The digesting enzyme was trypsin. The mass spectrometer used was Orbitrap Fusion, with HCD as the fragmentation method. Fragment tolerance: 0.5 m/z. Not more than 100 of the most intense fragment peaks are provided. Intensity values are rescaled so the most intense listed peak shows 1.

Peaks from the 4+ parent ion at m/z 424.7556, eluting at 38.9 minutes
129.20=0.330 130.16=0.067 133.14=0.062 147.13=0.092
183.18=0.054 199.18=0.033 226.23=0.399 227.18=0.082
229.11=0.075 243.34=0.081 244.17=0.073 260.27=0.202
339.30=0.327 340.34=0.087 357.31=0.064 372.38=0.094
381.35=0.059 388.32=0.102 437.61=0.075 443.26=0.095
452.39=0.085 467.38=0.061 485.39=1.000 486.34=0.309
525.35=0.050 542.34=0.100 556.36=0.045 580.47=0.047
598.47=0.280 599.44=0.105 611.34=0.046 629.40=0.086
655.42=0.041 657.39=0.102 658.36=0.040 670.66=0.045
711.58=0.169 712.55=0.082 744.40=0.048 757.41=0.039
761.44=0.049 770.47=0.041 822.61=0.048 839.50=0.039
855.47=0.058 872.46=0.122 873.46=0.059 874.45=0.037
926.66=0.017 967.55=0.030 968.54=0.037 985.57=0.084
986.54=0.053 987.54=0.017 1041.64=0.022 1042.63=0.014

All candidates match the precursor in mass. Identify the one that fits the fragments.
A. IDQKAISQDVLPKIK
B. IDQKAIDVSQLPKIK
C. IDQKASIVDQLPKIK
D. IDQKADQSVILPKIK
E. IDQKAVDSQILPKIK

IDQKAVDSQILPKIK, option E. Matches (b and y ions) = 12 for A, 12 for B, 13 for C, 15 for D and 19 for E.

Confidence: 0.99
Ion assignments: y1 +K (147.13) | y2 +I (260.27) | y3 +K (388.32) | y4 +P (485.39) | y5 +L (598.47) | y6 +I (711.58) | y8 +SQ (926.66) | y9 +D (1041.64) | y12++ +KAV (670.66) | b2 +ID (229.11) | b3 +Q (357.31) | b5 +KA (556.36) | b6 +V (655.42) | b7 +D (770.47) | b9 +SQ (985.57) | y1-H2O (129.20) | y5-H2O (580.47) | y7-NH3 (822.61) | b3-H2O (339.30) | b9-H2O (967.55) | b9-NH3 (968.54) | b4++ or y4++ (243.34) | y4 13C (486.34) | y5 13C (599.44) | y6 13C (712.55) | b9 13C (986.54) | y9 13C (1042.63)